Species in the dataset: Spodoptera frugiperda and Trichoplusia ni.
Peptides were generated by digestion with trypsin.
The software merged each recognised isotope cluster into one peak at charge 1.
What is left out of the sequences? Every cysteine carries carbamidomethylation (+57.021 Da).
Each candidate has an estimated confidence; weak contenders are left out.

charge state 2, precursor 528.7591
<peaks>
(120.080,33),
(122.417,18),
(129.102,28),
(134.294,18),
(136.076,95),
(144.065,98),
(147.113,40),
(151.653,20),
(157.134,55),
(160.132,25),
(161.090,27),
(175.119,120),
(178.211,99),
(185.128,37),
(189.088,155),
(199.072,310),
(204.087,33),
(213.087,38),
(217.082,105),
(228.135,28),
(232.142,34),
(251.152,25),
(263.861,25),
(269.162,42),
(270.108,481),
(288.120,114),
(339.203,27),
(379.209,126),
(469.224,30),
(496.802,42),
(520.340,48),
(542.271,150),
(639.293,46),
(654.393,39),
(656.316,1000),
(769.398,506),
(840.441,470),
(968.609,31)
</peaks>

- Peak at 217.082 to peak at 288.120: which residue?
  Peak-to-peak difference 71.038; matches alanine (A), residue mass 71.037.

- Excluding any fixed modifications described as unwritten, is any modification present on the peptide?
  Nope.

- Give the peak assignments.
  immonium F 120.080
immonium Y 136.076
AI-CO internal 157.134
y1 175.119
AI internal 185.128
a2 189.088
b2-H2O 199.072
b2 217.082
IN internal 228.135
y2 232.142
b3-H2O 270.108
b3 288.120
y3 379.209
y4 542.271
y5-NH3 639.293
y5 656.316
y6 769.398
y7 840.441

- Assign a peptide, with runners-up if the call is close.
  1. DTAINYFGR | confident